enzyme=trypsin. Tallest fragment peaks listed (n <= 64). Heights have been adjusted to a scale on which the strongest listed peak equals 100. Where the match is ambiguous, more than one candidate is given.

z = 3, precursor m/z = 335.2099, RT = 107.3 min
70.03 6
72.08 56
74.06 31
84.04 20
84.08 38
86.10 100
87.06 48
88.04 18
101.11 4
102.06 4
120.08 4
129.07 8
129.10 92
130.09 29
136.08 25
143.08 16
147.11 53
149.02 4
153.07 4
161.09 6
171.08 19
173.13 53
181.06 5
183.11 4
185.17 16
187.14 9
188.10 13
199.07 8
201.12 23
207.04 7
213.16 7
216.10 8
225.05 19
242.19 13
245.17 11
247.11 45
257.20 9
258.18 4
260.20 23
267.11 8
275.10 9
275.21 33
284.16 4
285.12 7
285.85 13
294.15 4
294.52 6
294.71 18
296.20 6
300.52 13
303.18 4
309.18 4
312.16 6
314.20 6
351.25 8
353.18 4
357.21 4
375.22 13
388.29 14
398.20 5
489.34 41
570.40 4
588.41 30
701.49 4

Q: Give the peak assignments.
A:
147.11 y1 +K
74.06 y1++
275.21 y2 +K
388.29 y3 +I
489.34 y4 +T
245.17 y4++
588.41 y5 +V
294.71 y5++
701.49 y6 +I
351.25 y6++
216.10 b2 +NT
129.10 y1-H2O
130.09 y1-NH3
257.20 y2-H2O
258.18 y2-NH3
570.40 y5-H2O
199.07 b2-NH3
285.12 b3-H2O
398.20 b4-H2O
87.06 a1
188.10 a2
173.13 internal SI-CO
183.11 internal SI-H2O
185.17 internal IV-CO
201.12 internal SI
213.16 internal IV
242.19 internal IK
72.08 immonium V
84.08 immonium K-NH3
86.10 immonium L/I
101.11 immonium K

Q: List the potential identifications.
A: NTSIVTIKK (very strong)

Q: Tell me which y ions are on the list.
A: y1, y2, y3, y4, y5 and y6.

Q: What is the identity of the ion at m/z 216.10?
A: Peak at m/z 216.10, assigned b2: the first 2 residues (NT), charge 1+.